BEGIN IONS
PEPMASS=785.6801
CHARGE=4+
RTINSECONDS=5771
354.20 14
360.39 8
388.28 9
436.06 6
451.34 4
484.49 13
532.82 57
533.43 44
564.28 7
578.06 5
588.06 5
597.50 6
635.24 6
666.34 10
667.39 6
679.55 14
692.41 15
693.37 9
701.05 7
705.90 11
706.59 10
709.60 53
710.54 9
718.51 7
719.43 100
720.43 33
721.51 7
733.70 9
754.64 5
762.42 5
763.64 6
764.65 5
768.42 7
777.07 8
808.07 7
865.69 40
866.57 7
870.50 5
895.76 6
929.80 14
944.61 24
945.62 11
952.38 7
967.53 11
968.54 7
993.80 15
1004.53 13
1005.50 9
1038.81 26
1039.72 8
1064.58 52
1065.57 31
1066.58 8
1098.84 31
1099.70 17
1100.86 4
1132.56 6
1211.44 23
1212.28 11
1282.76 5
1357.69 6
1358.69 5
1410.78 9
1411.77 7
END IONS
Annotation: 870.50: y8, 967.53: y9 +P, 484.49: y9++, 1064.58: y10 +P, 532.82: y10++, 709.60: y13++ +PQQ, 865.69: y16++ +PSQ, 929.80: y17++ +Q, 993.80: y18++ +Q, 1098.84: y20++ +PL, 1211.44: y22++ +PQ, 719.43: b3 +(ac)-MLK(tmtpro), 360.39: b3++, 944.61: b5 +PQ, 578.06: b7++ +PL, 1282.76: b8 +Q, 1410.78: b9 +Q, 705.90: b9++, 754.64: b10++ +P, 1038.81: b15++, 808.07: y15-H2O++, 720.43: b3 M+1, 945.62: b5 M+1, 968.54: y9 M+1, 1065.57: y10 M+1, 1411.77: b9 M+1
Match: (ac)-MLK(tmtpro)PQPLQQPSQPQQPPPTQQAVAR (prob. 0.90)
Modified residues: acetylation on the N-terminus and a TMTpro tag on K3
Chemical formula: C132[13C]7H228N38[15N]2O40S
Calculated monoisotopic mass: 3138.6933 Da
Precursor mass error: -0.6 ppm
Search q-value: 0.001
Protein: Ataxin-2-like protein (ATXN2L, Q8WWM7)
Position in protein: 1-25
Protein's organism: Homo sapiens
Precursor neutral mass: 3138.691 Da
Residues whose order the peaks leave open: M1-K3, P4-Q5, P6-L7, S11-Q12, P13-Q15, P18-R25

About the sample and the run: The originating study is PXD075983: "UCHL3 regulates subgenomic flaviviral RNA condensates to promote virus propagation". Species of origin: Homo sapiens. Sample conditions: strain: HEK293; material: streptavidin pulldown of cell lysate; extract: biotinylated proteins (BASU proximity labelling, streptavidin enrichment); mixed conditions: ZIKV sfRNA-BoxB or control RNA motif, Zika virus or mock infection. Proteolysis: trypsin. Fragmentation by CID; spectra measured on Q Exactive HF. The fragment scans are low resolution (about ±0.5 m/z).